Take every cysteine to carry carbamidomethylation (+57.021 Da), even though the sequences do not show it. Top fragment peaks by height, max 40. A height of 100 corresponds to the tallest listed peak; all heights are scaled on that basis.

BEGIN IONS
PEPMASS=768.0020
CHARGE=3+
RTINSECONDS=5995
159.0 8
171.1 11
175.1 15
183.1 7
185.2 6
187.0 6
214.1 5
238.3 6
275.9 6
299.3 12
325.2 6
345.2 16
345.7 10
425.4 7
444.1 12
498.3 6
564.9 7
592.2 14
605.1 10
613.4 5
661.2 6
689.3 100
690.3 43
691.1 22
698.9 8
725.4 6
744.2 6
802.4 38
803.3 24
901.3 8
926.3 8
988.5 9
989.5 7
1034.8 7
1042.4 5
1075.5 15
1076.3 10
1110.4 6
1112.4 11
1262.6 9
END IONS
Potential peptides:
- AVQN(deam)SCGCYSVSSVLPGCAER (weak, 40%)
Matched peaks: 171.1 (b2), 175.1 (y1), 299.3 (b3), 345.2 (y6++), 564.9 (b10++), 592.2 (y5), 605.1 (b11-H2O++), 661.2 (b6), 689.3 (y6), 690.3 (y6 isotope), 802.4 (y7), 803.3 (y7 isotope), 988.5 (y9), 1075.5 (y10), 1076.3 (y10 isotope), 1110.4 (b10-H2O)

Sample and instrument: Species sampled: Mus musculus. Digestion enzyme: trypsin. The fragment scans are low resolution (about ±0.5 m/z).